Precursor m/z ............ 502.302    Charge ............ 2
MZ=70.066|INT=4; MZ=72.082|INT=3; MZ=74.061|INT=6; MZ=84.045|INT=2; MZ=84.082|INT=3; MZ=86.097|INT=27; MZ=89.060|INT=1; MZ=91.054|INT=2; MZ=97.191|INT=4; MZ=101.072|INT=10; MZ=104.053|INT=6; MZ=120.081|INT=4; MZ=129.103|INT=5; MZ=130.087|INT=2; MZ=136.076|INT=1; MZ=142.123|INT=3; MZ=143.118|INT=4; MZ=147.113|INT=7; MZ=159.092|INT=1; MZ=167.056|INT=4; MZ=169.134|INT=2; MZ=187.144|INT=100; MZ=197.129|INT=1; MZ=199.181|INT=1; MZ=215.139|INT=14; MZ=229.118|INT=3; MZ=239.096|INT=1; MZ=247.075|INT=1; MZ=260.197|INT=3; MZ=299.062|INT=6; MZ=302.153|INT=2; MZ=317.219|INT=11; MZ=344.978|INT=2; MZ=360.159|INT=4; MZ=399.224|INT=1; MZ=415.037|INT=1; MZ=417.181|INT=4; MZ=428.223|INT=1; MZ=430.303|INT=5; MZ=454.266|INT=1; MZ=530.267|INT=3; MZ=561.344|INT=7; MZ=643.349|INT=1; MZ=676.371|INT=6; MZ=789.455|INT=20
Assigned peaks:
74.061  a1
84.082  immonium K-NH3
86.097  immonium L/I
104.053  immonium M
129.103  y1-H2O
130.087  y1-NH3
147.113  y1
187.144  a2
197.129  b2-H2O
215.139  b2
229.118  int. LD
247.075  int. DM
260.197  y2
302.153  int. MLG
317.219  y3
360.159  int. LDM
417.181  int. DMLG
430.303  y4
561.344  y5
676.371  y6
789.455  y7
Suggested sequence: TILDMLGLK - low; alternatively TILDMLGIK - low
Leucine and isoleucine cannot be told apart here.
Measured neutral mass: 1002.589 Da

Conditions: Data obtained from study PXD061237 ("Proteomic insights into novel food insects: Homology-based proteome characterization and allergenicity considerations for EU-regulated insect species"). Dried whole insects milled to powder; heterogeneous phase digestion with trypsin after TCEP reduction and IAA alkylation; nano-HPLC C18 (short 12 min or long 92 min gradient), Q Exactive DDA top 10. Conditions of this sample: material: dried whole insect powder. Peptides were produced with trypsin as the protease. What were the spectra measured on? Q Exactive HF.